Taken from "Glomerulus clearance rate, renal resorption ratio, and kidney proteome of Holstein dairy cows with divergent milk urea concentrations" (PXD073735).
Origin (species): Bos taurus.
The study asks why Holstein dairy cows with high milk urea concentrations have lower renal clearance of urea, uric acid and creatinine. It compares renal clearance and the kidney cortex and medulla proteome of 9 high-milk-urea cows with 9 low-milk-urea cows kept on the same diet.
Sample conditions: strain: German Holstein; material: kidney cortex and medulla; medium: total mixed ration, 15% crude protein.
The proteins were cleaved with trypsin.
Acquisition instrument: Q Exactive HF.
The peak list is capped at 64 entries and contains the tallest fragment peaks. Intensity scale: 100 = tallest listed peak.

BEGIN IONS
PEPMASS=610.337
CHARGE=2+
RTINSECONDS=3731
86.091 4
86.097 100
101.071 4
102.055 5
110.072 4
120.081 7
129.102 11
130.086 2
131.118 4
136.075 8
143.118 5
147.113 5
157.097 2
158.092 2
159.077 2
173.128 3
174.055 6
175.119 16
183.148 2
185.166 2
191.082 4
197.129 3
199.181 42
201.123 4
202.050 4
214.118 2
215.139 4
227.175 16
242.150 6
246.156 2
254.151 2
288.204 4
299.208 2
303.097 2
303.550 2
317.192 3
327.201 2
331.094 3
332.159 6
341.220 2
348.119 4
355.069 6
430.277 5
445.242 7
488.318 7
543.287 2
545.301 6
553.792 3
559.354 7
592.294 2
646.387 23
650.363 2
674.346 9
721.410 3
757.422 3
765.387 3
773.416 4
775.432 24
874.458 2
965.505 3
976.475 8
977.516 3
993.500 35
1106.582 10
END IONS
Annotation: 175.119: y1 +R, 288.204: y2 +L, 488.318: y4 +SL, 559.354: y5 +A, 646.387: y6 +S, 775.432: y7 +E, 993.500: y8 +W(+31.99), 1106.582: y9 +L, 553.792: y9++, 227.175: b2 +IL, 445.242: b3 +W(+31.99), 158.092: y1-NH3, 757.422: y7-H2O, 976.475: y8-NH3, 199.181: a2, 159.077: SA internal, 173.128: SL-CO internal, 201.123: SL internal, 332.159: LW(+31.99) internal, 348.119: W(+31.99)E internal, 86.097: immonium L/I, 102.055: immonium E
Peptide candidates:
* ILW(+31.99)ESASLLR: 90%
Modifications: dioxidation on W3; Molecular formula: C55H90N14O17; Calculated mass: 1218.6608 Da; Matched intensity: 67%; Bonds covered: 8 of 9; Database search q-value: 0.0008; Source protein: Complement C3 (C3, Q2UVX4); Residues: 1310-1319; Taxon: Bos taurus; Order not shown by the fragments: S7-L8